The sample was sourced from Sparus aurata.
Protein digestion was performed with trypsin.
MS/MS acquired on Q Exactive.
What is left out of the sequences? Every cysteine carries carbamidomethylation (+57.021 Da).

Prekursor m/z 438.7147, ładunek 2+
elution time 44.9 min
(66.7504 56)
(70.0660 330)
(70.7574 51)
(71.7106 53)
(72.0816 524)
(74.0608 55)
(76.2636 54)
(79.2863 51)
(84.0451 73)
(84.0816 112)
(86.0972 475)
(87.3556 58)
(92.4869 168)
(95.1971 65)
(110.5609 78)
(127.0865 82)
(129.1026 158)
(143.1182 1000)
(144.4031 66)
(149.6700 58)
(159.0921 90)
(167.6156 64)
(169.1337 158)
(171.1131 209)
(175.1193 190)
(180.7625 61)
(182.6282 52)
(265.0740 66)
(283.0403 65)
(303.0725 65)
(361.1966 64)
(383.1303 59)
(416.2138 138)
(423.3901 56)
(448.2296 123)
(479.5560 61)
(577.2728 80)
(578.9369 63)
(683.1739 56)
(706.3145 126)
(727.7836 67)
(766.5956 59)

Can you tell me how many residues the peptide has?
Its length is 7 residues.

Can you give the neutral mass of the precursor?
By the relation M = (m/z − 1.00728) × 2, M is 875.415 Da.

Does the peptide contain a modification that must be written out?
The answer is no.

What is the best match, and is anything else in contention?
GLEESWR 99%

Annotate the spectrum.
175.1193 -> y1, 361.1966 -> y2, 448.2296 -> y3, 577.2728 -> y4, 706.3145 -> y5, 171.1131 -> b2, 143.1182 -> a2, 84.0451 -> imm E-18, 86.0972 -> imm L/I, 159.0921 -> imm W

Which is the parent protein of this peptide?
Alanine--glyoxylate aminotransferase (AGXT, A0A671UVS9), residues 380 to 386.